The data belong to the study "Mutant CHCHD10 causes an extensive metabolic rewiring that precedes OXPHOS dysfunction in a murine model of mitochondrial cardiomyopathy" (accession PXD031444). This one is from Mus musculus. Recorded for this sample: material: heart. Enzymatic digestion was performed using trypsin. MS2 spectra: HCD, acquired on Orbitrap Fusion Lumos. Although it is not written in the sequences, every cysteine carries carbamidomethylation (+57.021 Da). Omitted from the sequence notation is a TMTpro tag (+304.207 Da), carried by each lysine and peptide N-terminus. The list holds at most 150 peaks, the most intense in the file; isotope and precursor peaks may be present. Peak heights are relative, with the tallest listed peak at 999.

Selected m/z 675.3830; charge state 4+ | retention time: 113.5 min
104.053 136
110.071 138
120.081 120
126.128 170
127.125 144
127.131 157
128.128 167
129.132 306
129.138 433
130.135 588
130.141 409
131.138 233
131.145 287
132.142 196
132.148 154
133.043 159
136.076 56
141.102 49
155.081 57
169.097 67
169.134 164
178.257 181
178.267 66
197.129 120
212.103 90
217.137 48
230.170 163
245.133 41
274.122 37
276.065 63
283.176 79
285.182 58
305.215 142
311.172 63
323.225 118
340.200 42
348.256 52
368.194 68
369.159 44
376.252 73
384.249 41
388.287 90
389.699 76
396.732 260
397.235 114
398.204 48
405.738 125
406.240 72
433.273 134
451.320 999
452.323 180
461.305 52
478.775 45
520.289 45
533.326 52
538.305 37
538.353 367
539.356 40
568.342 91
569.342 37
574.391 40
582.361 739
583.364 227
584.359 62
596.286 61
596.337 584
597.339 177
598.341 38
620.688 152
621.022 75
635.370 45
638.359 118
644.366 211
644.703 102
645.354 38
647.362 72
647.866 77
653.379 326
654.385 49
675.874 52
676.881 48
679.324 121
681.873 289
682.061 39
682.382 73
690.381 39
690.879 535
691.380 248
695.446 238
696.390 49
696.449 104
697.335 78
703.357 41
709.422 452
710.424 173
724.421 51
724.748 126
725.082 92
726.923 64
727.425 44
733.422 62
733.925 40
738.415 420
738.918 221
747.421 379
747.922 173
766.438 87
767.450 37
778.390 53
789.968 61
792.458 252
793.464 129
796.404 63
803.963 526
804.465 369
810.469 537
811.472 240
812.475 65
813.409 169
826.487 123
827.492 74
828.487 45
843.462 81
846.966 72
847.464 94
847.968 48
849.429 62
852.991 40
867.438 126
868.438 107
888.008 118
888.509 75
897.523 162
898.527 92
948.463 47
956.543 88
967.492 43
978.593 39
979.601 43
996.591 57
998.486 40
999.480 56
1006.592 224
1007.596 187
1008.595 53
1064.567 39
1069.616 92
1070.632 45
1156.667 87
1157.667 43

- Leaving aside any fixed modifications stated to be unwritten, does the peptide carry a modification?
  No modification to report.

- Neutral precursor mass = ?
  2697.503 Da, calculated as (m/z − 1.00728) × 4.

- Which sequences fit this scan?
  * AGYITPVPGGVGPMTVAMLMK, probability 0.99

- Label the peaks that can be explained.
  immonium M at 104.053 | tag reporter at 126.128 | tag reporter at 127.125 | tag reporter at 127.131 | tag reporter at 128.128 | tag reporter at 129.132 | tag reporter at 129.138 | tag reporter at 130.135 | tag reporter at 130.141 | tag reporter at 131.138 | tag reporter at 131.145 | tag reporter at 132.142 | tag reporter at 132.148 | immonium Y at 136.076 | int. PGG at 212.103 | cleaved tag at 305.215 | int. VPGG at 311.172 | a1 at 348.256 | int. PGGVG at 368.194 | b1 at 376.252 | b2 at 433.273 | y1 at 451.320 | y1 isotope at 452.323 | a3 at 568.342 | a3 isotope at 569.342 | y2 at 582.361 | y2 isotope at 583.364 | b3 at 596.337 | b3 isotope at 597.339 | b3 2nd isotope at 598.341 | y3 at 695.446 | y3 isotope at 696.449 | b4 at 709.422 | b4 isotope at 710.424 | b5-H2O at 792.458 | b5-H2O isotope at 793.464 | b5 at 810.469 | b5 isotope at 811.472 | b5 2nd isotope at 812.475 | y4 at 826.487 | y4 isotope at 827.492 | y14++ at 846.966 | y14++ isotope at 847.464 | y14++ 2nd isotope at 847.968 | y5 at 897.523 | y5 isotope at 898.527 | a7 at 978.593 | a7 isotope at 979.601 | y6 at 996.591 | b7 at 1006.592 | b7 isotope at 1007.596 | b7 2nd isotope at 1008.595

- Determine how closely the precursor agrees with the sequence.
  The deviation from the calculated m/z of 675.3802 is +4.1 ppm.

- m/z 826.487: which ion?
  At m/z 826.487 the ion is y4, which denotes the last 4 residues (MLMK), charge 1+.

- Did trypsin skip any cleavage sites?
  Zero missed sites.

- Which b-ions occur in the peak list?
  b1, b2, b3, b4, b5 and b7.